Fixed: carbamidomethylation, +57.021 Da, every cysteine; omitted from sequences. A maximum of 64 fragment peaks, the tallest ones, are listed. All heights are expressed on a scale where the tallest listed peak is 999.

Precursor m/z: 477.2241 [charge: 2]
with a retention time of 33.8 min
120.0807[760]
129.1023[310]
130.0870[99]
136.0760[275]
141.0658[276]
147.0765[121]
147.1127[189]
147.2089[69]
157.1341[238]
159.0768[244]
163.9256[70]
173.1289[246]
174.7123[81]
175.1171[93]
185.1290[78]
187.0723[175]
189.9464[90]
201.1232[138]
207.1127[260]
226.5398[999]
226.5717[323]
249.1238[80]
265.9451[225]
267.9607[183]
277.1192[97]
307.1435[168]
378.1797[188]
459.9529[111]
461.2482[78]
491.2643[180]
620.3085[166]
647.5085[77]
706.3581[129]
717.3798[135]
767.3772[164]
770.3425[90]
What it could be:
  ADFEIACK [very high]
Mods: only the fixed ones
Molecular formula: C41H64N10O14S
Precursor mass error: +1.3 ppm
Intensity explained: 37%
Backbone bonds with an ion: 6 of 7
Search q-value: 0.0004
Order not shown by the fragments: A1-D2
Peak annotations: 120.0807 is imm(F), 129.1023 is y1-H2O, 130.0870 is y1-NH3, 147.1127 is y1, 159.0768 is a2, 187.0723 is b2, 307.1435 is y2, 378.1797 is y3, 491.2643 is y4, 620.3085 is y5, 767.3772 is y6

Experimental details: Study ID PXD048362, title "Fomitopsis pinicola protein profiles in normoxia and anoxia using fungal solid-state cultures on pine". The sample is from Fomitopsis pinicola. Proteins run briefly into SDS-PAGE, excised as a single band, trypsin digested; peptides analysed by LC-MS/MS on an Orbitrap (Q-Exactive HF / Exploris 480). Protein digestion was performed with trypsin. Instrument used: Orbitrap Exploris 480.